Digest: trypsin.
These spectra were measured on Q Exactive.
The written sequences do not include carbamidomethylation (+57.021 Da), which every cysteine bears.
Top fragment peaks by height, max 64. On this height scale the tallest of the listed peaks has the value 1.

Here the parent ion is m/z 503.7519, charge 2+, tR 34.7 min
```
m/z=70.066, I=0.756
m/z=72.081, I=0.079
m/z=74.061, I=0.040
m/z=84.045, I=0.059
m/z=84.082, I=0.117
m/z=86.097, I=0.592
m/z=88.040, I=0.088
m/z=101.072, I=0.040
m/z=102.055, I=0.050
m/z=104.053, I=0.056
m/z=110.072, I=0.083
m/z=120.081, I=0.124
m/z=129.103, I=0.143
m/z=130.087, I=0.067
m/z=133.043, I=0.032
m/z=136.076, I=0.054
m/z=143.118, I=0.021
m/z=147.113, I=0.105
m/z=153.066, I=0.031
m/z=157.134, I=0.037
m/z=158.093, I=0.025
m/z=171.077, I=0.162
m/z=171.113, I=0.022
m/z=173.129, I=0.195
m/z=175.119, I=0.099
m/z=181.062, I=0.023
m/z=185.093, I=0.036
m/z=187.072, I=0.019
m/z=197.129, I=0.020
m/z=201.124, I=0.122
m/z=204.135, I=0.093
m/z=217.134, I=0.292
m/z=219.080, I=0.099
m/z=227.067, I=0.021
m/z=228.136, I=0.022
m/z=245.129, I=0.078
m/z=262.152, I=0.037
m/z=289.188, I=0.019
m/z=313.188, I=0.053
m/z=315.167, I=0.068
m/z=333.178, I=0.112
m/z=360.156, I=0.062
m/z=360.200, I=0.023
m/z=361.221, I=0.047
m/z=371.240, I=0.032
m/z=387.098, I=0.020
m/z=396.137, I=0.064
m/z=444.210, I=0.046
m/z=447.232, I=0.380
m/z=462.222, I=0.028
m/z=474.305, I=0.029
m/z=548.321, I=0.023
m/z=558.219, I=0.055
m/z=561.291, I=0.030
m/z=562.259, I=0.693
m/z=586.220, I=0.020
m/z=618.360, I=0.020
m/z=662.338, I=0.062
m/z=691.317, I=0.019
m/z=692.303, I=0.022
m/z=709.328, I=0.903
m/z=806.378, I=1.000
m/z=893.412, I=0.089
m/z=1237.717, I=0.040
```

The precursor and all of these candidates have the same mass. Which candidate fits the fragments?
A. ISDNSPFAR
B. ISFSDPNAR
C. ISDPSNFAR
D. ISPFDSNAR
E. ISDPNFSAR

D
The b and y ion matches total 4 for A, 5 for B, 4 for C, 8 for D and 4 for E.

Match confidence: 0.99
Matched peaks:
* 70.07 = imm P
* 86.10 = imm L/I
* 88.04 = imm D
* 120.08 = imm F
* 158.09 = y1-NH3
* 173.13 = a2
* 175.12 = y1
* 185.09 = int. SP
* 201.12 = b2
* 217.13 = int. PF-CO
* 245.13 = int. PF
* 360.16 = int. PFD
* 360.20 = y3
* 447.23 = y4
* 562.26 = y5
* 691.32 = y6-H2O
* 692.30 = y6-NH3
* 709.33 = y6
* 806.38 = y7
* 893.41 = y8